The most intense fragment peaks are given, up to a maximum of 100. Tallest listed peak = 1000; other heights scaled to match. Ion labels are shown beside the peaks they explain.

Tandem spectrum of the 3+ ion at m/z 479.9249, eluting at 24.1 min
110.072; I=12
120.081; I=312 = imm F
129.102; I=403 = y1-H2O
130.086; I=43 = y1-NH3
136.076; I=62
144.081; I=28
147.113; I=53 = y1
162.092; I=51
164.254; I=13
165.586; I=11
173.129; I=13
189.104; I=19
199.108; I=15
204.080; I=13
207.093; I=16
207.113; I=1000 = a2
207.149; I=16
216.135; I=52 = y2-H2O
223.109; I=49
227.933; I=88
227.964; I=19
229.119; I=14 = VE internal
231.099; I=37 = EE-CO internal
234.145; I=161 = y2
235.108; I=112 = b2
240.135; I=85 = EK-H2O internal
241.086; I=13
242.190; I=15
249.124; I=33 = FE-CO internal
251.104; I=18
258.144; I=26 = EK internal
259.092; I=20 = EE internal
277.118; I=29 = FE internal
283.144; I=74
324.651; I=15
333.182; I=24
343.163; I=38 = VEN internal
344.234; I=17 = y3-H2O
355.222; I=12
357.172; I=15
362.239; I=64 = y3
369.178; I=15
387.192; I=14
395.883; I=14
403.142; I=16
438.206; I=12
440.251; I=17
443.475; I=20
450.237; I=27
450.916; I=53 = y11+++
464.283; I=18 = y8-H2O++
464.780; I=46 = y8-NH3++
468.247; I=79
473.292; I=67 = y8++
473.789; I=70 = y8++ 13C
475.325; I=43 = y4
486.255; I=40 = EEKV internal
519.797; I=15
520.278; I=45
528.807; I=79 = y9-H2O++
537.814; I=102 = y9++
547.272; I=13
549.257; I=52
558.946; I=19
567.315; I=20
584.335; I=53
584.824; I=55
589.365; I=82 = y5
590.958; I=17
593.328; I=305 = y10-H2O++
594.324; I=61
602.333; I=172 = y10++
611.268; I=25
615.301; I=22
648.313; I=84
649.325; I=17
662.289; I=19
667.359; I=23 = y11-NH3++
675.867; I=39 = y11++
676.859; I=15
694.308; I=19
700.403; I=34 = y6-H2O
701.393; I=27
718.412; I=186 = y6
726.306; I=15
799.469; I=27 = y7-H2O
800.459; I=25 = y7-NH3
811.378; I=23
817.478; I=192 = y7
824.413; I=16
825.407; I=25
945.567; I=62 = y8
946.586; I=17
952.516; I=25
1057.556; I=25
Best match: SFEEKVENLKSK (99%)
Calculated mass: 1436.7511 Da
Mass error: +1.2 ppm
Backbone bonds with an ion: 11 of 11
Stretches of unproven order: none

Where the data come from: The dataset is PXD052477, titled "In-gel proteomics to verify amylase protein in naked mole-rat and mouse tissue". The study's record names Mus musculus and Heterocephalus glaber. The protease here was trypsin. Data were collected with HCD fragmentation on Orbitrap Exploris 480.